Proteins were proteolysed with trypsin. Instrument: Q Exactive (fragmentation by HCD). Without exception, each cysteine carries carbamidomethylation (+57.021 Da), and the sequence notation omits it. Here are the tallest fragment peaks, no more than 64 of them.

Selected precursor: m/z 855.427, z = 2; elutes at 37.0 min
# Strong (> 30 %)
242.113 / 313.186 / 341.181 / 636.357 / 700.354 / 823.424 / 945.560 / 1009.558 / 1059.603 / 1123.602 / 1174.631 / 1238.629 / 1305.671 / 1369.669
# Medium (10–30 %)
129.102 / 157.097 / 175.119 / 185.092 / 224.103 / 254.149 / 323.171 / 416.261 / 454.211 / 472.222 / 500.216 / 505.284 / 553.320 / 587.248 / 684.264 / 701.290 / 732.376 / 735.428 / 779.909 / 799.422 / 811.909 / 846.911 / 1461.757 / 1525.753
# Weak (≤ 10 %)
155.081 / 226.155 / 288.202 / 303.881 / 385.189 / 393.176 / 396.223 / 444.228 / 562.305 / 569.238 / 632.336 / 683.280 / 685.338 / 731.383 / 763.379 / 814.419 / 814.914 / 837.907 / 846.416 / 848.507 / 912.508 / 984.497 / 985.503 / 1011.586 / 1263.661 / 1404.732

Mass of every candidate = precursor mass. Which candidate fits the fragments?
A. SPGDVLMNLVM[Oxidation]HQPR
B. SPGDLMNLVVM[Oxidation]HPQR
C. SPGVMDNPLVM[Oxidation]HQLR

Best fit: C
The b and y ion matches total 6 for A, 6 for B and 23 for C.

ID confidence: firm, 99%
Ion assignments: y1 175.119; y2 288.202; y3 416.261; y4 553.320; y5 700.354; y6 799.422; y7 912.508; y8 1009.558; y8^2 505.284; y9 1123.602; y9^2 562.305; y10 1238.629; y11 1369.669; y11^2 685.338; y13 1525.753; y13^2 763.379; y14^2 811.909; b2 185.092; b3 242.113; b4 341.181; b5 472.222; b6 587.248; b7 701.290; y5-CH4SO 636.357; y6-CH4SO 735.428; y7-CH4SO 848.507; y8-CH4SO 945.560; y9-CH4SO 1059.603; y10-CH4SO 1174.631; y11-CH4SO 1305.671; y12-CH4SO 1404.732; y13-CH4SO 1461.757; y13-CH4SO^2 731.383; y14-CH4SO^2 779.909; b3-H2O 224.103; b4-H2O 323.171; b5-H2O 454.211; b6-H2O 569.238; b7-H2O 683.280; b7-NH3 684.264; a2 157.097; a4 313.186; a5 444.228; prec-CH4SO^2 823.424; prec-H2O^2 846.416; prec-NH3^2 846.911; internal PG 155.081; internal PGV 254.149; internal PGVM 385.189; internal PGVMD 500.216